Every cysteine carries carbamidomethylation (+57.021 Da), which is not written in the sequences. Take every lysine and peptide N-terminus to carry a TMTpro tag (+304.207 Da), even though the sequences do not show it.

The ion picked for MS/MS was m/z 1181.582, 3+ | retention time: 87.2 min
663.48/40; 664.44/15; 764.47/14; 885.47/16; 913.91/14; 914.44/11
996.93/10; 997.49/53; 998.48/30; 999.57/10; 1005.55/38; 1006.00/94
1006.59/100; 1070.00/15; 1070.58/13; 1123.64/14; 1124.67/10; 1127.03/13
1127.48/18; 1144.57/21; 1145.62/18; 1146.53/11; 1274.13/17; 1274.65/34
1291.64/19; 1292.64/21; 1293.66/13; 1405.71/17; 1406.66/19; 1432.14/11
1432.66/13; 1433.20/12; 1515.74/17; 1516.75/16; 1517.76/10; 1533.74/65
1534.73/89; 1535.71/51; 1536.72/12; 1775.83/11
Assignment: SDDDFIFFNQPSGPGVTYQSGGGTTPDK, high
Molecular formula: C145[13C]14H234N34[15N]4O53
Share of listed intensity explained: 47%
Backbone bonds with an ion: 10 of 27
Source protein: Tellurium resistance protein TerD (KY5_1814, A0A291Q5E9)
Protein positions: 42-69
Protein's organism: Streptomyces formicae
Fragment matches: 663.48 = y3; 764.47 = y4; 1123.64 = y9; 1515.74 = y12; 913.91 = y16^2; 1006.00 = y18^2; 1070.00 = y19^2; 1127.03 = y20^2; 997.49 = b6; 1144.57 = b7; 1291.64 = b8; 1405.71 = b9; 1533.74 = b10; 1432.14 = b25-H2O^2 or b25-NH3^2; 664.44 = y3 iso1; 998.48 = b6 iso1; 1124.67 = y9 iso1; 1145.62 = b7 iso1

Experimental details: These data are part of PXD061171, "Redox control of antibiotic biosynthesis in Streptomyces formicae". This sample is of Streptomyces formicae origin. Sample details: material: whole-cell biomass; medium: SFM agar; time: 5 days growth. The proteins were cleaved with trypsin. Measured on Orbitrap Eclipse (CID). Fragment tolerance: 0.5 m/z.